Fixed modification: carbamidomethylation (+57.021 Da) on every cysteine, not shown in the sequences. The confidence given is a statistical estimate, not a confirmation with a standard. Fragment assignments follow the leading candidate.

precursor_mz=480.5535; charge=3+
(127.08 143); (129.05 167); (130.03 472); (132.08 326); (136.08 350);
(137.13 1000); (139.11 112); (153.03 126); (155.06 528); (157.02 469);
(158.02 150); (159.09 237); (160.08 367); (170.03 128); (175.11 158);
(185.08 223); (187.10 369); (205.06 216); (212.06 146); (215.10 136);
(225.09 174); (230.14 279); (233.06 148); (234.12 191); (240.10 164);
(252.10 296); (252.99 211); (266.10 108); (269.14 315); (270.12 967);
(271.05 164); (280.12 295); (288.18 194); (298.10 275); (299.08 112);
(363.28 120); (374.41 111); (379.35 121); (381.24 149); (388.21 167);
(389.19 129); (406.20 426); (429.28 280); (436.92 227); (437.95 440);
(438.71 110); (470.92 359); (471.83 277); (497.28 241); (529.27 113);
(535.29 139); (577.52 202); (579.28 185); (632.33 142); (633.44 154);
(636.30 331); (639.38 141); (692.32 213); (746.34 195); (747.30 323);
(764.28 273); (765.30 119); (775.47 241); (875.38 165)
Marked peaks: 155.06 is y1, 269.14 is y2, 406.20 is y3, 535.29 is y4, 636.30 is y5, 764.28 is y6, 497.28 is y8 2+, 137.13 is y1-H2O, 252.10 is y2-NH3, 388.21 is y3-H2O, 875.38 is y7-NH3, 288.18 is a2, 159.09 is immonium W, 765.30 is y6 isotope
Proposed sequence: EWMTQQTEHNK(+8.01)
Estimated confidence: 99%
Modifications: a heavy SILAC label on K11 | Calculated mass: 1438.6391 Da | Error: -0.3 ppm | Cleavages seen: 7 of 10 | Source protein: ATP-dependent RNA helicase SUPV3L1, mitochondrial (SUPV3L1, Q8IYB8) | Residues: 754-764 | Taxon: Homo sapiens

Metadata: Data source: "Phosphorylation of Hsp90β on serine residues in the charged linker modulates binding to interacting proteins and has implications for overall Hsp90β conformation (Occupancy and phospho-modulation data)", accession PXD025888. Material from Homo sapiens was analysed. Measured on Orbitrap Fusion. Expect fragment mass errors of up to 0.5 m/z.